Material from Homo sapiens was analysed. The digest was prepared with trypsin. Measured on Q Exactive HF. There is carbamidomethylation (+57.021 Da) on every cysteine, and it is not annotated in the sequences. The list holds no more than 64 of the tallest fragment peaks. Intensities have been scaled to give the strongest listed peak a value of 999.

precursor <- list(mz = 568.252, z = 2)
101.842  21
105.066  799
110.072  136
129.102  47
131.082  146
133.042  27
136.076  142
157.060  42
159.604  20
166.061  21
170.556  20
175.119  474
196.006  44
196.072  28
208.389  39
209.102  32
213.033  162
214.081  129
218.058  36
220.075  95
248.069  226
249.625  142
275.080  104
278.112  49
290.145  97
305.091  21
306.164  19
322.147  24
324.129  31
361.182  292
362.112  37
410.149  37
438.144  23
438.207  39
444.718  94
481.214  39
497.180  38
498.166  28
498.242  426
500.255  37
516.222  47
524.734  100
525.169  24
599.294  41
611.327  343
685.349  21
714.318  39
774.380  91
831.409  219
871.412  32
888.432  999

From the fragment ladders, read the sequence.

Precursor m/z 568.252 at 2+ works out to 1134.489 Da neutral mass.

Series: y; read from: C-terminus; start: water plus a proton (19.018):
y1 175.119: +156.101 = R
y2 290.145: +115.026 = D
y3 361.182: +71.037 = A
y4 498.242: +137.060 = H
y5 611.327: +113.085 = L/I
y6 774.380: +163.053 = Y
y7 831.409: +57.029 = G
y8 888.432: +57.023 = G
From the last y ion up to MH+: 247.06 = possibly C(+57.02) + S

b series | from N-terminus | start H+ (1.007):
b2 248.069: +247.062 = possibly C(+57.02) + S
b3 305.091: +57.022 = G
b4 362.112: +57.021 = G
b5 525.169: +163.057 = Y

Together the steps give <247.062>GGYLHADR, with each open stretch written as its mass. Read L as L or I.

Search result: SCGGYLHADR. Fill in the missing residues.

SC[Carbamidomethyl] weighs 247.063, for the gap of 247.062.
Calculated mass 1134.488 Da; observed 1134.489 Da.

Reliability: 99%
What each peak is: 175.119 (y1); 290.145 (y2); 361.182 (y3); 498.242 (y4); 611.327 (y5); 306.164 (y5++); 774.380 (y6); 831.409 (y7); 888.432 (y8); 444.718 (y8++); 524.734 (y9++); 248.069 (b2); 305.091 (b3); 362.112 (b4); 525.169 (b5); 481.214 (y4-NH3); 871.412 (y8-NH3); 516.222 (y9-NH3++); 220.075 (a2); 497.180 (a5); 209.102 (HA internal); 218.058 (CG internal); 275.080 (CGG internal); 278.112 (GGY internal); 324.129 (HAD internal); 438.144 (CGGY internal); 110.072 (imm. H); 133.042 (imm. C(cam)); 136.076 (imm. Y)